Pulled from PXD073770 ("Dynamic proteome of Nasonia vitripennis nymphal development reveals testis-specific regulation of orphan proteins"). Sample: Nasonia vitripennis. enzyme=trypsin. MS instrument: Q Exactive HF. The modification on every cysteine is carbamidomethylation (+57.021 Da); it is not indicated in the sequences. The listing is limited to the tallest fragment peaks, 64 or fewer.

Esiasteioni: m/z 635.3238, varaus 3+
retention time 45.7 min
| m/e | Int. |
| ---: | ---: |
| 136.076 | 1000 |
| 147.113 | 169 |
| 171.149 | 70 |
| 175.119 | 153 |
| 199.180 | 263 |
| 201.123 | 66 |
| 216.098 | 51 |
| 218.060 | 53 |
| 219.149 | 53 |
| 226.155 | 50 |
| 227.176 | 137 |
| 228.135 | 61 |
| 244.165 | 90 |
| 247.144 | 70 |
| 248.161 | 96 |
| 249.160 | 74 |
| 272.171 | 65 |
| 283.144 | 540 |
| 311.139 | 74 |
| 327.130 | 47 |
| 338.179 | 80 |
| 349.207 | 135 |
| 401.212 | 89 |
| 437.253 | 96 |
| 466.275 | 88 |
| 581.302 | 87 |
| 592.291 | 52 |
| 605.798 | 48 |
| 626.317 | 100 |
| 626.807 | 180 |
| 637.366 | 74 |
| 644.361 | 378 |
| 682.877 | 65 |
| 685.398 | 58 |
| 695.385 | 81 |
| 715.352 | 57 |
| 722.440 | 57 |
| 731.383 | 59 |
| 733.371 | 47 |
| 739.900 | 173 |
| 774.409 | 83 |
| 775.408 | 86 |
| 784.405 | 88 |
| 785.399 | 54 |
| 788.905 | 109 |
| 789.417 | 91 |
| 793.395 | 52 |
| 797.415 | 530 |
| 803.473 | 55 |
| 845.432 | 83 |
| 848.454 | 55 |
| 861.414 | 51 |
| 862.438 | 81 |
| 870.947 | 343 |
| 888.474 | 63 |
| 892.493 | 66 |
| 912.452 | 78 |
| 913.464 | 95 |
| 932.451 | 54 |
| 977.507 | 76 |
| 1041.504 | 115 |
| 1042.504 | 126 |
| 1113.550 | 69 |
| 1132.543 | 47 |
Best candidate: YFDNGGKREDLFITTK
Estimated probability: 0.99
Calculated mass: 1902.9476 Da
Matched intensity: 44%
From protein: NADP-dependent oxidoreductase domain-containing protein (100116032, A0A7M7G397)
Residues: 88-103
Protein's organism: Nasonia vitripennis
Order not shown by the fragments: G5-D10, L11-I13
Ions assigned:
136.076 imm(Y)
147.113 y1
248.161 y2
283.144 a2
311.139 b2
349.207 y3
682.877 y12^2+
722.440 y6
731.383 y13-NH3^2+
739.900 y13^2+
788.905 y14-NH3^2+
797.415 y14^2+
862.438 y15-NH3^2+
870.947 y15^2+
Likely interfering peptide: ILEQM(+15.99)TVVYR (2+), giving y1 175.119, b2 227.176, y2 338.179, y3 437.253, y5 637.366, y6 784.405, y8 1041.504